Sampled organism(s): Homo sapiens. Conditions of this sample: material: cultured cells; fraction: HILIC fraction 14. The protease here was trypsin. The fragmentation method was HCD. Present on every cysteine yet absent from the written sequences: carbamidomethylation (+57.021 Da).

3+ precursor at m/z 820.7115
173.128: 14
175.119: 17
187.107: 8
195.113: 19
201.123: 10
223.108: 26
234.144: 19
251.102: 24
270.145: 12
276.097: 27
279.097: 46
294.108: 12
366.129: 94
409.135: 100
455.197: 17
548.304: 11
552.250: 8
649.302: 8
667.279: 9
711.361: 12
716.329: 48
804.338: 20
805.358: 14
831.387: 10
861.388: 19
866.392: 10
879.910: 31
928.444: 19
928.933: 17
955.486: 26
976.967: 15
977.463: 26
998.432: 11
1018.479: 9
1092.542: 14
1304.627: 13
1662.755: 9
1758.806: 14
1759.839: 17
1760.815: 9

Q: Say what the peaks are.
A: y2 = 234.14 | y5 = 548.30 | y6 = 711.36 | y8 = 955.49 | y9 = 1092.54 | y11 = 1304.63 | y14^2 = 831.39 | y15 = 1758.81 | y15^2 = 879.91 | y16^2 = 928.44 | y17^2 = 976.97 | b2 = 294.11 | b3 = 409.14 | b2-H2O = 276.10 | internal-PPME = 455.20 | internal-PPPME = 552.25 | internal-PPPPME = 649.30 | internal-PPMEPD = 667.28 | y17^2 M+1 = 977.46

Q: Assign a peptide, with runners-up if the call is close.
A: (+43.01)-SYDVPPPPMEPDHPFYSNISK
Posterior probability: 99%
Other possibilities: none found

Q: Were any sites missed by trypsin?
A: No missed cleavages.